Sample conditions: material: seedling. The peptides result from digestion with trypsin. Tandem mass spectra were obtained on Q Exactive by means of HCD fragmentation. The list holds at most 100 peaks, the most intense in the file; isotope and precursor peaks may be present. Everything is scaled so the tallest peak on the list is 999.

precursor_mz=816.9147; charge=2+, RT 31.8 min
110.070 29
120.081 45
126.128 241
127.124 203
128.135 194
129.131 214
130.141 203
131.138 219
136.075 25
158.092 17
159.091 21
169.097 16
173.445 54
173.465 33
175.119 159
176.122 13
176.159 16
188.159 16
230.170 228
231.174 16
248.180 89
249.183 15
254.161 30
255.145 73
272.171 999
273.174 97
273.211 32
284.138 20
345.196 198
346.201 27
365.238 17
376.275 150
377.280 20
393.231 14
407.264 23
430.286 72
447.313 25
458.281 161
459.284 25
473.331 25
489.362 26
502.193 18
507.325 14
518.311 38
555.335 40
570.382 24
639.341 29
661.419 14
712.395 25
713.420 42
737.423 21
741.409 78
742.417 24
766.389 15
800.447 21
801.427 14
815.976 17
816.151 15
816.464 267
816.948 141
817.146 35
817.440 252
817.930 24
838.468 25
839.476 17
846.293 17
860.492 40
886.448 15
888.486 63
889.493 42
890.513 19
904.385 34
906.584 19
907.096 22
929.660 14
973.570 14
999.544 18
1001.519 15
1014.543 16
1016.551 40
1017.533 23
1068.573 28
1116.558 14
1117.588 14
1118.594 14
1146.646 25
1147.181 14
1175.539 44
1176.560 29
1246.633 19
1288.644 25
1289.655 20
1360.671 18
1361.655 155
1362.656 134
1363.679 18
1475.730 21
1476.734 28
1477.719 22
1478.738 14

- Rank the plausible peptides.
  (+229.16)-DLPWFQTEDPR
Confidence in the match: 0.99

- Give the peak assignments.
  {"120.081": "immonium F", "126.128": "tag reporter", "127.124": "tag reporter", "128.135": "tag reporter", "129.131": "tag reporter", "130.141": "tag reporter", "131.138": "tag reporter", "158.092": "y_1-NH3", "159.091": "immonium W", "175.119": "y_1", "176.122": "y_1 iso1", "230.170": "tag ion", "231.174": "tag ion iso1", "254.161": "y_2-H2O", "255.145": "y_2-NH3", "272.171": "y_2", "273.174": "y_2 iso1", "284.138": "PW internal", "345.196": "b_1", "346.201": "b_1 iso1", "430.286": "a_2", "458.281": "b_2", "459.284": "b_2 iso1", "555.335": "b_3", "713.420": "a_4", "741.409": "b_4", "742.417": "b_4 iso1", "888.486": "b_5", "889.493": "b_5 iso1", "1016.551": "b_6", "1117.588": "b_7", "1118.594": "b_7 iso1", "1175.539": "y_9", "1246.633": "b_8", "1288.644": "y_10", "1289.655": "y_10 iso1", "1361.655": "b_9", "1362.656": "b_9 iso1"}

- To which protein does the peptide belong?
  UDP-glycosyltransferase 76B1 (UGT76B1, Q9C768), residues 173 to 183; it is shared, with other genes numbering 2.

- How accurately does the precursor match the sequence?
  Error +0.1 ppm vs. calculated m/z 816.9146.

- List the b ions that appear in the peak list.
  b1, b2, b3, b4, b5, b6, b7, b8 and b9.

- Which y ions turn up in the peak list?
  y1, y2, y9 and y10.